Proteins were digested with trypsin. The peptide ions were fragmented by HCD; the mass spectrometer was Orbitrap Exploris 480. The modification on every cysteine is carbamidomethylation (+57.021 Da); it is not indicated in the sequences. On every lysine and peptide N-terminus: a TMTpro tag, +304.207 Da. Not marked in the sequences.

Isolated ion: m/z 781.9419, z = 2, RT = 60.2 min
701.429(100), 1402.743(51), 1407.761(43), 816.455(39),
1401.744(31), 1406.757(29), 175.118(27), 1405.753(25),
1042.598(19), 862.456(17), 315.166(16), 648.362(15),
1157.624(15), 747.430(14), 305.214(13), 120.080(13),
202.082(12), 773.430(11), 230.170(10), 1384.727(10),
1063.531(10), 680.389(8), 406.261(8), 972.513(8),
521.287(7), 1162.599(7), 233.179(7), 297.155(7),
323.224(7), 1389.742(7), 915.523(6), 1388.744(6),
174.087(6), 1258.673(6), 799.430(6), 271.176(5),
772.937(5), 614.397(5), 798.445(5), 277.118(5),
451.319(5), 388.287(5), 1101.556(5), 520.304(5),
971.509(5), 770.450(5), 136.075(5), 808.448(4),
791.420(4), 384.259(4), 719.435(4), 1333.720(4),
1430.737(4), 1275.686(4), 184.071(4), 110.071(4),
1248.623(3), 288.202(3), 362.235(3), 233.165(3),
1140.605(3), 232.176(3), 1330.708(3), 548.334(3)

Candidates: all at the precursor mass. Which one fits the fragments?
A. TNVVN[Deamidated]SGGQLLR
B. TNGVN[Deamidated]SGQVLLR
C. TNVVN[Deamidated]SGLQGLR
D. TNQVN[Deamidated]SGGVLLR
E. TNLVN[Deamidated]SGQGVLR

Choose D, TNQVN[Deamidated]SGGVLLR.

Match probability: 99%
Matched peaks: y1 = 175.118; internal SGG-18 = 184.071; internal SGG = 202.082; y2-17 = 271.176; y2 = 288.202; whole tag = 305.214; y3-17 = 384.259; b1 = 406.261; b2 = 520.304; y6 = 614.397; b3 = 648.362; y7 = 701.429; a4 = 719.435; b4 = 747.430; precursor-18^2 = 772.937; precursor-17^2 = 773.430; y8-18 = 798.445; y8-17 = 799.430; y8 = 816.455; b5 = 862.456; y9 = 915.523; b8 = 1063.531; y11-17 = 1140.605; y11 = 1157.624; b9 = 1162.599; b10 = 1275.686